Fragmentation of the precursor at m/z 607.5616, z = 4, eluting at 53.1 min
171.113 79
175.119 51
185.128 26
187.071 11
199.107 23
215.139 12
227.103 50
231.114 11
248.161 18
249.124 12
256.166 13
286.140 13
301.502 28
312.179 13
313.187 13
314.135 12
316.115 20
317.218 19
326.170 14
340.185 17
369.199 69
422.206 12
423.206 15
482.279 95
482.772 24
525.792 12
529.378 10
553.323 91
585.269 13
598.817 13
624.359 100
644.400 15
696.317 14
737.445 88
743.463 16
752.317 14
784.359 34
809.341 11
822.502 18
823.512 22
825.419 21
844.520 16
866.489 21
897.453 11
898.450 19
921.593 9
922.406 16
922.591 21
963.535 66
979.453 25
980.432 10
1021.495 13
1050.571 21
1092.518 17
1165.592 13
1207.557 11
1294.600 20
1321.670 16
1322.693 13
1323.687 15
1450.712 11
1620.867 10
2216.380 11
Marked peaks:
175.119: y_1
312.179: y_2
369.199: y_3
482.279: y_4
553.323: y_5
624.359: y_6
737.445: y_7
866.489: y_8
963.535: y_9
1050.571: y_10
525.792: y_10++
1165.592: y_11
171.113: b_2
979.453: b_10
1092.518: b_11
185.128: int(LA)
187.071: int(AD)
199.107: int(PE-CO)
227.103: int(PE)
256.166: int(LAA)
286.140: int(VAD)
313.187: int(AAIG)
314.135: int(SPE)
316.115: int(ADE)
340.185: int(PEL)
Assignment: AVADELAHDGLGLDSPELAAIGHR
Confidence in the match: near certain
Competing matches: none
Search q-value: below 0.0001; Protein's organism: Streptomyces peucetius; Precursor neutral mass: 2426.217 Da

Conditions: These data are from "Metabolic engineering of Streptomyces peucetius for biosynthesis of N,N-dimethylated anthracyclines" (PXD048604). Sample: Streptomyces peucetius subsp. caesius. Cleavage enzyme: trypsin. Tandem mass spectra were obtained on Q Exactive HF by means of HCD fragmentation.